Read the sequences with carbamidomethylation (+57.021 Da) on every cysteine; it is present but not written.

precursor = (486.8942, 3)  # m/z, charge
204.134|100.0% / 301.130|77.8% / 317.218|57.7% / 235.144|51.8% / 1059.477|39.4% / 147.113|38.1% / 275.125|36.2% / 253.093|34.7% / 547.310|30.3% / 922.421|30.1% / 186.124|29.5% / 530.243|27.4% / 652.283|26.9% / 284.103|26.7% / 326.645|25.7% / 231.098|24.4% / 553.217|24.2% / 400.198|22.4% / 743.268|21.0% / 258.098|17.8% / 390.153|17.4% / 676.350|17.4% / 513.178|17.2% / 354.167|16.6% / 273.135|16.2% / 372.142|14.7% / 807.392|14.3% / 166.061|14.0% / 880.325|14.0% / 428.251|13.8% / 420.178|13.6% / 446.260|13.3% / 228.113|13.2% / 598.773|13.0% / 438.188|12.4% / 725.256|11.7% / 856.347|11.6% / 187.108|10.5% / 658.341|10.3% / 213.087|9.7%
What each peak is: y1 147.113, y2 204.134, y3 317.218, y4 446.260, y5 547.310, y6 676.350, y7 807.392, y8 922.421, y9 1059.477, y9++ 530.243, y10++ 598.773, b3 400.198, b5 652.283, b5++ 326.645, y2-H2O 186.124, y2-NH3 187.108, y4-H2O 428.251, y6-H2O 658.341, a2 235.144, int(ET-H2O) 213.087, int(ET) 231.098, int(HD) 253.093, int(YH-CO) 273.135, int(HH) 275.125, int(YH) 301.130, int(HHD) 390.153, int(YHH) 438.188, int(HDME) 513.178, int(YHHD) 553.217
Sequence: VYHHDMETELGK (0.75); else none of these (0.25)

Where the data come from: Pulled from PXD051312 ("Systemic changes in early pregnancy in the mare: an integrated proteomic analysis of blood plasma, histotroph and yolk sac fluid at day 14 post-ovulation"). The sample was sourced from Equus caballus. Protein digestion was performed with trypsin. The peptide ions were fragmented by HCD.